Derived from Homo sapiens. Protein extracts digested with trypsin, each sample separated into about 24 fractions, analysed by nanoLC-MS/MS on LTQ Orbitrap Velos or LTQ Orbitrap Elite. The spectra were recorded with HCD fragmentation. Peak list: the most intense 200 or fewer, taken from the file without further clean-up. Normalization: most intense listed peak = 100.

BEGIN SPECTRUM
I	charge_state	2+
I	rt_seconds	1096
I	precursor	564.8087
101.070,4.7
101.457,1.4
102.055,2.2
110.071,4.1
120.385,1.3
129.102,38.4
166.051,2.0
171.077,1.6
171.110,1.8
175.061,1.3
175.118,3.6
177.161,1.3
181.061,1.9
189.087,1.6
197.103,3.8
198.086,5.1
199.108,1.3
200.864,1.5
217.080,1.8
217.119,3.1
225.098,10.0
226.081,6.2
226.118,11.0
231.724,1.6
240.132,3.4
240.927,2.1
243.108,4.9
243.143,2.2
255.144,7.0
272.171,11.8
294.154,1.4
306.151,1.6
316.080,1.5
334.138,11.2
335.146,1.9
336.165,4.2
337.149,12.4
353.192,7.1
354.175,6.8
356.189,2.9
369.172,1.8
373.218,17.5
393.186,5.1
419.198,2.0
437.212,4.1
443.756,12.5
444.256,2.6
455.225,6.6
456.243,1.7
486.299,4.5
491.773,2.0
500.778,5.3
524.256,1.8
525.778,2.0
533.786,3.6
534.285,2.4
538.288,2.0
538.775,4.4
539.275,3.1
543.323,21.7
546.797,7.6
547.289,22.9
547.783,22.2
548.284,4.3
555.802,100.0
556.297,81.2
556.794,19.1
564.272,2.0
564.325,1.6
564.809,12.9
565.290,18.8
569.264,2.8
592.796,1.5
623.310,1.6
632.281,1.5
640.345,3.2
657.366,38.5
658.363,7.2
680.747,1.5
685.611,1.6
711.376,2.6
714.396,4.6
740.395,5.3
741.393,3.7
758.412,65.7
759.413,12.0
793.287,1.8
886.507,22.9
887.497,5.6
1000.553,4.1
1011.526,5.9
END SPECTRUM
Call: QNKTNGITPR (prob. 99%)
Chemical formula: C46H81N17O16
Cleavages seen: 9 of 9
Explained peaks:
p-H2O²⁺	555.802
y7	758.412
y6	657.366
y8	886.507
y5	543.323
y3	373.218
p²⁺	564.809
y8²⁺	443.756
y7 iso1	759.413
y2	272.171
b2-H2O	225.098
y6 iso1	658.363
b3-H2O	353.192
y2-NH3	255.144
b3-NH3	354.175
b4-NH3	455.225
b2-NH3	226.081
y9²⁺	500.778
b2	243.108
a1	101.070
y4	486.299
y9	1000.553
y1	175.118
y6-NH3	640.345
y3-NH3	356.189
b5-NH3	569.264
y8²⁺ iso1	444.256
int(NK)	243.143
y9-H2O²⁺	491.773
int(TP)	199.108